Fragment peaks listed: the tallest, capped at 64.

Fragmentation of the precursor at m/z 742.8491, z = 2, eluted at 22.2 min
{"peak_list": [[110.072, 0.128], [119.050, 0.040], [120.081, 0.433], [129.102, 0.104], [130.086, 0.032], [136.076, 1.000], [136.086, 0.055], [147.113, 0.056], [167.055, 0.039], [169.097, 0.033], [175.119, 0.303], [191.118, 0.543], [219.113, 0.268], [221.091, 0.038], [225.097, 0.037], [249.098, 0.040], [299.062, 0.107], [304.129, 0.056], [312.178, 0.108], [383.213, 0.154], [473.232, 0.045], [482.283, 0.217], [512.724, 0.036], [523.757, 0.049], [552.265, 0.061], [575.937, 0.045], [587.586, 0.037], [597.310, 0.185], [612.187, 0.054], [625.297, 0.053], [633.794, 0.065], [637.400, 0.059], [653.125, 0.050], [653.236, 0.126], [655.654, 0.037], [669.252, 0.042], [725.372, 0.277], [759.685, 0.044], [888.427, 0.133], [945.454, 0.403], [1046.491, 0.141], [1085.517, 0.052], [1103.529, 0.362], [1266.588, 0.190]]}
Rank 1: AFYGTGYQDVAHR
Confidence in the match: firm, 99%
Mods: none | Molecular formula: C67H93N19O20 | Calculated monoisotopic mass: 1483.6844 Da | Explained intensity: 81% | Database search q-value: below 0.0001 | Measured neutral mass: 1483.684 Da | Order not shown by the fragments: A1-F2
Fragment ions: y(1) +R at 175.119, y(2) +H at 312.178, y(3) +A at 383.213, y(4) +V at 482.283, y(5) +D at 597.310, y(6) +Q at 725.372, y(7) +Y at 888.427, y(8) +G at 945.454, y(8)(2+) at 473.232, y(9) +T at 1046.491, y(9)(2+) at 523.757, y(10) +G at 1103.529, y(10)(2+) at 552.265, y(11) +Y at 1266.588, y(11)(2+) at 633.794, b(2) +AF at 219.113, y(10)-H2O at 1085.517, a(2) at 191.118, internal YG at 221.091, immonium H at 110.072, immonium F at 120.081, immonium Y at 136.076

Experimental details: Digestion enzyme: trypsin. What were the spectra measured on? Q Exactive.